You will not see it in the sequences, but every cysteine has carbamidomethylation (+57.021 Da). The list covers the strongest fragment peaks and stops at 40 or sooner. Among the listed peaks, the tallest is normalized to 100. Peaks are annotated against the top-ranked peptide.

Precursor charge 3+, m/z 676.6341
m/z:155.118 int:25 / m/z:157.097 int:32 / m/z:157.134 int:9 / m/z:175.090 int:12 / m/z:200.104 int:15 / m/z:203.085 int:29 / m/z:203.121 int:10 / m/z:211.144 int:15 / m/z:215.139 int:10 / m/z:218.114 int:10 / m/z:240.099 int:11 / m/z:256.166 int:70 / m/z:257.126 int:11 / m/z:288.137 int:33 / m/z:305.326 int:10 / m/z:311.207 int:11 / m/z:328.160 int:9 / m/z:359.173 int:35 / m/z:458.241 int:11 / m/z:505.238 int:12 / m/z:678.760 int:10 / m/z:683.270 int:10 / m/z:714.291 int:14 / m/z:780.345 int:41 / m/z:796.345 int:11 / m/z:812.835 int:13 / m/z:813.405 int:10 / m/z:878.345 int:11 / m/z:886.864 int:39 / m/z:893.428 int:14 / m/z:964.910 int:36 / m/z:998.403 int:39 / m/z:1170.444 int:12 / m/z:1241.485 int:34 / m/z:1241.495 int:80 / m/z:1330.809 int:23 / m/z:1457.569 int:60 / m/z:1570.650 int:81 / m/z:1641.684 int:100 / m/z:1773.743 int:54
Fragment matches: 218.114 -> y2, 683.270 -> y6, 796.345 -> y7, 998.403 -> y9, 1170.444 -> y11, 1241.495 -> y12, 1457.569 -> y14, 1570.650 -> y15, 1641.684 -> y16, 157.097 -> b2, 256.166 -> b3, 458.241 -> b5, 200.104 -> y2-H2O, 328.160 -> y3-H2O, 175.090 -> internal-MA-CO, 203.085 -> internal-MA, 215.139 -> internal-IT, 257.126 -> internal-QQ, 288.137 -> internal-GVM, 359.173 -> internal-GVMA
Peptide candidates: {"VGVMAITDAGDSDILADQQA and a calcium ion in place of two protons (+37.947 Da), position not fixed by the fragments": 0.90}
Taxon: Verticillium dahliae | Observed mass: 2026.880 Da

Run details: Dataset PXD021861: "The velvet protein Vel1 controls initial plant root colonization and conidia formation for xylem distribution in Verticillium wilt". This one is from Verticillium dahliae JR2. Experimental condition: strain: JR2; material: mycelium; medium: potato dextrose medium; time: 72 h growth; extract: GFP-Trap affinity pull-down. The proteins were cleaved with trypsin. Source instrument: Q Exactive HF. Processing: isotope clusters collapsed and converted to charge 1; other peaks left as measured.